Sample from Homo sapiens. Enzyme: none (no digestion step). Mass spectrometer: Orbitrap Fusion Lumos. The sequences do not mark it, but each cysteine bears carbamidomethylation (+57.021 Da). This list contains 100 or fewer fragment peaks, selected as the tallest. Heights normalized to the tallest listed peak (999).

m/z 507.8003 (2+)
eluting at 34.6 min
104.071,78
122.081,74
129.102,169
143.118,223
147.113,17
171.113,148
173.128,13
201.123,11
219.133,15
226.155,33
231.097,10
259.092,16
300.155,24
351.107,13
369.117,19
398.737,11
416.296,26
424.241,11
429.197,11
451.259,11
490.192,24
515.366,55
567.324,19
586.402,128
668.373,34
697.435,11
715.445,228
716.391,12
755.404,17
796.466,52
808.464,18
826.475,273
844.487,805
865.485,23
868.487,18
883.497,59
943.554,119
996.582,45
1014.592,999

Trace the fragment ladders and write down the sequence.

The precursor has m/z 507.8003 and charge 2+, which gives a neutral mass of 1013.586 Da.

y ladder from the C-terminus, baseline water + proton = 19.018:
y1 147.113: +128.095 = K
y3 416.296: +269.183 = perhaps L/I + R (order unknown)
y4 515.366: +99.070 = V
y5 586.402: +71.036 = A
y6 715.445: +129.043 = E
y7 844.487: +129.042 = E
y8 943.554: +99.067 = V
Intact peptide (MH+) less the final y ion: 71.04 = A

b series, read from the N-terminus, starting from a proton (1.007):
b2 171.113: +170.106 = perhaps A + V, or G + L/I (order unknown)
b3 300.155: +129.042 = E
b4 429.197: +129.042 = E
b(n) 755.404: +326.207 = an unresolved gap
b(n) 868.487: +113.083 = L/I
From the last b ion to the whole peptide (MH+, less water): 128.10 = K

Between the cleavages of b 755.404 and y 416.296, by the precursor mass: 156.10 = R

Match: AVEEAVRLK, calculated mass 1013.587 Da. The masses do not tell L from I, so that choice is not read from the ladders.

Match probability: 99%
Annotation: 129.10 -> y1-H2O, 143.12 -> a2, 147.11 -> y1, 171.11 -> b2, 231.10 -> int EE-CO, 259.09 -> int EE, 300.16 -> b3, 416.30 -> y3, 429.20 -> b4, 515.37 -> y4, 586.40 -> y5, 697.44 -> y6-H2O, 715.45 -> y6, 755.40 -> b7, 826.48 -> y7-H2O, 844.49 -> y7, 868.49 -> b8, 943.55 -> y8, 1014.59 -> precursor